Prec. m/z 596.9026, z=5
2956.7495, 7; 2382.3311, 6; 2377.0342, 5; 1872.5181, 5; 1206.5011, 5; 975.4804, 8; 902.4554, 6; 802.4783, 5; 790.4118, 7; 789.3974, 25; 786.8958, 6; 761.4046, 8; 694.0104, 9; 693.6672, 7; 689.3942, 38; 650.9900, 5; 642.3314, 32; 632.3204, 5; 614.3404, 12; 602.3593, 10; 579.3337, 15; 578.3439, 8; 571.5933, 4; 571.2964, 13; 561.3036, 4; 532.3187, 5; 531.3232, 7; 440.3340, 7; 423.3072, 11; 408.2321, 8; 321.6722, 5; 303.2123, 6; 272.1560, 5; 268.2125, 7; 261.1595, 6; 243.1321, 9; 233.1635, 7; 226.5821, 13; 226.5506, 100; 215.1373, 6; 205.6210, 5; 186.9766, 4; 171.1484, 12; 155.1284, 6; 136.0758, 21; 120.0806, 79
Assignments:
- 120.08: imm(F)
- 136.08: imm(Y)
- 215.14: int(LE-CO)
- 233.16: int(FL-CO)
- 243.13: int(LE)
- 261.16: int(FL)
- 303.21: y2
- 321.67: b6++
- 408.23: b4
- 531.32: y4
- 571.30: b5
- 602.36: y5
- 614.34: a6
- 642.33: b6
- 689.39: y6
- 693.67: y18+++
- 761.40: a7
- 789.40: b7
- 802.48: y7
- 975.48: y17++
What it could be:
#1 RPPGYAFLEFDDERDALDAISALDRK - high, 90%
PTMs: none; Chemical formula: C132H202N36O43; Theoretical neutral mass: 2979.4726 Da; Mass error: +1.3 ppm; Share of listed intensity explained: 53%; Cleavages seen: 11 of 25; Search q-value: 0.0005; Measured neutral mass: 2979.477 Da; Residues the ladder does not order: R1-G4, F10-A19, L23-D24, R25-K26

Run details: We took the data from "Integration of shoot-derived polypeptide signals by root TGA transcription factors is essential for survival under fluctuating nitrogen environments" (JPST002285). The biological source of the sample is Arabidopsis thaliana. The study asks how root TGA1 and TGA4 transcription factors integrate shoot-derived nitrogen deficiency signals (CEPD1, CEPD2, CEPDL2) and sufficiency signals (GrxS1-S8) to regulate high-affinity nitrate uptake in Arabidopsis. Co-immunoprecipitation proteomics from Arabidopsis analysed on an Orbitrap Exploris 480. Proteins were proteolysed with trypsin. Run on Orbitrap Exploris 480, fragmented with HCD.